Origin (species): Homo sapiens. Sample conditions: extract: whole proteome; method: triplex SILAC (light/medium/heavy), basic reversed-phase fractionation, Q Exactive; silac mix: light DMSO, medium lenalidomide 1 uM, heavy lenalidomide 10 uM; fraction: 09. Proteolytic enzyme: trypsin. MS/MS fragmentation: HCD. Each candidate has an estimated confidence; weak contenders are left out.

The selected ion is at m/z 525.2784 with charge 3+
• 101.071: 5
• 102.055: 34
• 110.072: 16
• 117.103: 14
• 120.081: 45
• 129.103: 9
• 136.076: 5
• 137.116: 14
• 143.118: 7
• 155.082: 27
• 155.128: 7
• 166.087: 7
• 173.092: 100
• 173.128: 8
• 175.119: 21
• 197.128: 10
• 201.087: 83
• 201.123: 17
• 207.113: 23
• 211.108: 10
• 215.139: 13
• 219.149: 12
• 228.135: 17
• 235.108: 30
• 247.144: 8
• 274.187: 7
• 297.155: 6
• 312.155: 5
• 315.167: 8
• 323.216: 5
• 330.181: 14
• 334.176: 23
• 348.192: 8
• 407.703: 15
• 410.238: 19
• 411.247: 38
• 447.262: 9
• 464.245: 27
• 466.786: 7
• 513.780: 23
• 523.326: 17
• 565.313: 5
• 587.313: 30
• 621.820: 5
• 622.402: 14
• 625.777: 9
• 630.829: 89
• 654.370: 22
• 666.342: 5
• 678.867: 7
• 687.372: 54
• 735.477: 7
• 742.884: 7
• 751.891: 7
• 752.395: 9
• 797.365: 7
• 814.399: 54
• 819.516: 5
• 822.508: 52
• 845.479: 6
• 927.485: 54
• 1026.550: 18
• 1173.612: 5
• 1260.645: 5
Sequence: AEISFVLC[Carbamidomethyl]KDHVR
Confidence: 0.99
Lower-ranked matches: n/a
Modifications: carbamidomethylation on C8 | Elemental formula: C69H112N20O20S | Precursor error: +3.3 ppm | Share of listed intensity explained: 74% | Bonds covered: 11 of 12 | Protein match: Probable RNA-binding protein EIF1AD (EIF1AD, Q8N9N8) | Protein positions: 82-94 | Species: Homo sapiens | Residues whose order the peaks leave open: K9-D10
What each peak is: 175.119 = y1; 274.187 = y2; 411.247 = y3; 654.370 = y5; 814.399 = y6; 407.703 = y6^2; 927.485 = y7; 464.245 = y7^2; 1026.550 = y8; 513.780 = y8^2; 1173.612 = y9; 587.313 = y9^2; 1260.645 = y10; 630.829 = y10^2; 687.372 = y11^2; 751.891 = y12^2; 201.087 = b2; 797.365 = y6-NH3; 621.820 = y10-H2O^2; 742.884 = y12-H2O^2; 173.092 = a2; 173.128 = internal IS-CO; 201.123 = internal IS; 207.113 = internal SF-CO; 219.149 = internal FV-CO; 235.108 = internal SF; 247.144 = internal FV; 330.181 = internal ISF-H2O; 334.176 = internal SFV; 348.192 = internal ISF; 447.262 = internal ISFV; 102.055 = imm E; 110.072 = imm H; 120.081 = imm F; 752.395 = y12^2 isotope